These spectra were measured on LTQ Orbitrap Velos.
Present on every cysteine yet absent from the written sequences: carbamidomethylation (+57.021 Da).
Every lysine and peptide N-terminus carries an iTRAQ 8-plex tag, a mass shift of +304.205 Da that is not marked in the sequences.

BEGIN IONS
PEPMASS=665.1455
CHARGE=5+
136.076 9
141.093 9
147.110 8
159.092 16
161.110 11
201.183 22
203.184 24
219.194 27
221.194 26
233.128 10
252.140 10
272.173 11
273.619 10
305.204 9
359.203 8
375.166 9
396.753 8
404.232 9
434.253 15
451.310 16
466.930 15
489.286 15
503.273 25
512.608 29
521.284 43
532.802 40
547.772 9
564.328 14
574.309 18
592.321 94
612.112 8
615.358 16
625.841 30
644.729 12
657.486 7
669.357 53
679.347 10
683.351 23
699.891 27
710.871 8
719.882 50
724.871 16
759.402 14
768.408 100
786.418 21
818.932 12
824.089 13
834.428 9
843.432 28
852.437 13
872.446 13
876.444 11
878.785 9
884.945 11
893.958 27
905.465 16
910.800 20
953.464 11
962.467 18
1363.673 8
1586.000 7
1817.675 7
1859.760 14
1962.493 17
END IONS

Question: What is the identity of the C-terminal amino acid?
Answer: R = arginine.

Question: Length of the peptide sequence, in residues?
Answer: Peptide length = 22 residues.

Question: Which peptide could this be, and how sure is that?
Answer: ESAPYNKGDDTPTSWSGEKSPR (almost certain)

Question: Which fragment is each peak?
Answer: 136.08 -> imm. Y, 159.09 -> imm. W, 272.17 -> y2, 359.20 -> y3, 375.17 -> int(PYN), 434.25 -> b1, 489.29 -> y6 2+, 503.27 -> b2-H2O, 512.61 -> y11 3+, 521.28 -> b2, 532.80 -> y7 2+, 564.33 -> a3, 574.31 -> b3-H2O, 592.32 -> b3, 625.84 -> y8 2+, 669.36 -> y9 2+, 699.89 -> b7 2+, 710.87 -> y10-H2O 2+, 719.88 -> y10 2+, 759.40 -> y11-H2O 2+, 768.41 -> y11 2+, 818.93 -> y12 2+, 824.09 -> y17 3+, 834.43 -> b5-H2O, 843.43 -> b10 2+, 852.44 -> b5, 876.44 -> y13 2+, 884.95 -> b11-H2O 2+, 893.96 -> b11 2+, 910.80 -> y19 3+, 953.46 -> y15-H2O 2+, 962.47 -> y15 2+

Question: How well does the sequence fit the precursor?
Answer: The calculated m/z equals 665.1481; accordingly, the error equals -3.9 ppm.